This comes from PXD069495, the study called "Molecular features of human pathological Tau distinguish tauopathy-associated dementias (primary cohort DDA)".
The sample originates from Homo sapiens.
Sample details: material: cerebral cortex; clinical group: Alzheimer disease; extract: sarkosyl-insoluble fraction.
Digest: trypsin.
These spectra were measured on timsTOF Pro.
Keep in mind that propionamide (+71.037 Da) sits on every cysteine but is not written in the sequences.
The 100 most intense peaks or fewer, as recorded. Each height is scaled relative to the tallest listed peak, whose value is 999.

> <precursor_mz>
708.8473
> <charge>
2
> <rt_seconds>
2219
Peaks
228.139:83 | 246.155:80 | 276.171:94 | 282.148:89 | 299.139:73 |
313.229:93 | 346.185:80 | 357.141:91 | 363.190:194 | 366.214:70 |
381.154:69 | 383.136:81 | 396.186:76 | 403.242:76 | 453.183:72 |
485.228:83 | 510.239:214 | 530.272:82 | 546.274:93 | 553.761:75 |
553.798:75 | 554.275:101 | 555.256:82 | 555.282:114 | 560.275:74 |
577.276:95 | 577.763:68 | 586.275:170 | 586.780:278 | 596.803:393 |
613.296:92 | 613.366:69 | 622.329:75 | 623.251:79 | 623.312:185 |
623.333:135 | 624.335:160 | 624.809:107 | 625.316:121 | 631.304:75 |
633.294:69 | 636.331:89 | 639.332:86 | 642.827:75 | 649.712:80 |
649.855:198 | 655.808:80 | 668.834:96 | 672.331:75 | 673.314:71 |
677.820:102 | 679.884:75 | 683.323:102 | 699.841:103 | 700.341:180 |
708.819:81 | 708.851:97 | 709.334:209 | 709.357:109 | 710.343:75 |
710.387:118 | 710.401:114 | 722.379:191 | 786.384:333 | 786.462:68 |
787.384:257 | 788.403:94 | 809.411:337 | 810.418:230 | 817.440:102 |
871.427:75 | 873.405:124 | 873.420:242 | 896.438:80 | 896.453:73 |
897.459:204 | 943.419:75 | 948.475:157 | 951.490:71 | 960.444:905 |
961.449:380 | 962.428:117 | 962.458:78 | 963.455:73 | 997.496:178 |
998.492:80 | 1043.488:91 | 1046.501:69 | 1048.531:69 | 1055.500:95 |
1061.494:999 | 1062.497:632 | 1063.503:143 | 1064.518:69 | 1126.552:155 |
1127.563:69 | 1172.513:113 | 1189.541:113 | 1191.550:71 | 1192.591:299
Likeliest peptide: GGLQTSSYLM(ox)STR
Assignment confidence: near certain
PTMs: oxidation on M10
Molecular formula: C58H97N17O22S
Backbone bonds with an ion: 8 of 12
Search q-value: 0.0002
Protein: Neurofilament light polypeptide (NEFL, P07196)
Protein's organism: Homo sapiens
Marked peaks:
ion	m/z
y2 +TR	276.17
y4 +M(ox)S	510.24
y5 +L	623.31
y6 +Y	786.38
y7 +S	873.42
y8 +S	960.44
y9 +T	1061.49
y10 +Q	1189.54
b3 +GGL	228.14
b7	631.30
y8-CH4SO	896.45
y8-NH3	943.42
y9-CH4SO	997.50
y9-H2O	1043.49
y10-NH3	1172.51
y10-H2O 2+	586.28
y10-NH3 2+	586.78
y11-H2O 2+	642.83
b7-H2O	613.30
precursor-H2O 2+	699.84
precursor-NH3 2+	700.34
precursor 2+	708.85
precursor 2+ M+1	709.36
y6 M+1	787.38
y8 M+1	961.45
y8 M+2	962.46
y8 M+3	963.46
y9-CH4SO M+1	998.49
y9 M+1	1062.50
y9 M+2	1063.50